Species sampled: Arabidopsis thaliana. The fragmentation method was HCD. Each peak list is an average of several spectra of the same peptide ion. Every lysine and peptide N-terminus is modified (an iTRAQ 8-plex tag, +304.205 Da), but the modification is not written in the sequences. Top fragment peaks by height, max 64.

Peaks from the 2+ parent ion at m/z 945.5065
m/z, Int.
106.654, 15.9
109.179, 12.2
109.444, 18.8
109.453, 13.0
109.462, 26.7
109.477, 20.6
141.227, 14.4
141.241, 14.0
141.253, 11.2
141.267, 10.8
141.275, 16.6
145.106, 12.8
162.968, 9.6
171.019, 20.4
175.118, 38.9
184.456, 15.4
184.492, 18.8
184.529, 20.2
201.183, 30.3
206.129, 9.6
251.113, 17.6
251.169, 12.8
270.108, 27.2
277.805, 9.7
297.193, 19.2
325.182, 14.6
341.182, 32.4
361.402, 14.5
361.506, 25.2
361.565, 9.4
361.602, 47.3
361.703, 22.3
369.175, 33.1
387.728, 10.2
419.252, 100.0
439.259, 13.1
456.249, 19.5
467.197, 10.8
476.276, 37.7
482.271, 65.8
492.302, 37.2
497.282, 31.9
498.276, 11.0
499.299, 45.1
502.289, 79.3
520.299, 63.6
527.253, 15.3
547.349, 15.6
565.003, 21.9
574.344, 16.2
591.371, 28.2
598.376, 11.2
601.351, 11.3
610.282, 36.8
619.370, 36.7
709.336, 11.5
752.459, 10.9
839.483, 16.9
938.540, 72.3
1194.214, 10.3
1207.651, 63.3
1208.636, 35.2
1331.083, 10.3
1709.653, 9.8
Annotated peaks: 175.118 is y1, 499.299 is y5, 598.376 is y6, 419.252 is b1, 520.299 is b2, 619.370 is b3, 482.271 is y5-NH3, 938.540 is y10-CH4SO, 1207.651 is y13-CH4SO, 502.289 is b2-H2O, 601.351 is b3-H2O, 492.302 is a2, 591.371 is a3, 270.108 is PGD internal, 325.182 is PGGI internal, 369.175 is VPGD internal, 1208.636 is y13-CH4SO 13C
Sequences that fit: {"NTVPGDVSAM[Oxidation]VPGGIR": 0.90}
PTMs: oxidation on M10
Elemental formula: C73[13C]7H136N23[15N]O26S
Monoisotopic mass: 1888.9984 Da
Cleavages seen: 6 of 15
Order taken from the database: P4-M10, P12-I15